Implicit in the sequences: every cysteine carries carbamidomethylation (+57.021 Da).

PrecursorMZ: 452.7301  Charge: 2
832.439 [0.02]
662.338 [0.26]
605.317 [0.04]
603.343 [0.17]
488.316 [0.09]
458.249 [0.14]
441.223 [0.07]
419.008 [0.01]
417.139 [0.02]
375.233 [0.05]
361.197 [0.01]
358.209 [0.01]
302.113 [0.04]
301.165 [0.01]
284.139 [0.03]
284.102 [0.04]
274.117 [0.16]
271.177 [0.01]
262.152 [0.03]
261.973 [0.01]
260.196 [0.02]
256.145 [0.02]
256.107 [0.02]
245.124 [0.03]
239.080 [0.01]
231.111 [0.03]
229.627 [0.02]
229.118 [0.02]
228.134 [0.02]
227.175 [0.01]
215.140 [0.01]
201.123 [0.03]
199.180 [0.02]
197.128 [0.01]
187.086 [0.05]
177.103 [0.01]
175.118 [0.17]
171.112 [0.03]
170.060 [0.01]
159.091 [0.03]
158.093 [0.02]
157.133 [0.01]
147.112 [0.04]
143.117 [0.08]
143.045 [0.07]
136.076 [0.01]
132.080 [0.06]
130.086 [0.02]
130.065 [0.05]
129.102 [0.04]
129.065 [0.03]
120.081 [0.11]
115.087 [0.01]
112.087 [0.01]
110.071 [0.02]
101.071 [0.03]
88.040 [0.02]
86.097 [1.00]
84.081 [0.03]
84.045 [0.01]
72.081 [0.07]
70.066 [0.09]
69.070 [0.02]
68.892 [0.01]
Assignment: DWDLISR 99%
Mods: none
Molecular formula: C40H61N11O13
Monoisotopic mass: 903.4450 Da
Matched intensity: 54%
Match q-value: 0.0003
Taxon: Phaeodactylum tricornutum
Neutral mass: 903.446 Da
Stretches of unproven order: D1-W2
Explained peaks:
86.097 imm L/I
88.040 a1
112.087 imm R-NH3
158.093 y1-NH3
159.091 imm W
175.118 y1
199.180 int(LI-CO)
201.123 int(IS)
227.175 int(LI)
229.118 int(DL)
245.124 y2-NH3
262.152 y2
274.117 a2
284.102 b2-H2O
302.113 b2
358.209 y3-NH3
375.233 y3
417.139 b3
488.316 y4
603.343 y5

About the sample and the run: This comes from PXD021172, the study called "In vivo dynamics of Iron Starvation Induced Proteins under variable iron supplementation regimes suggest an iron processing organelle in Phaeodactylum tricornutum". Source organism: Phaeodactylum tricornutum. Recorded for this sample: material: cells. The enzyme used for digestion was trypsin. Spectrometer: Q Exactive Plus.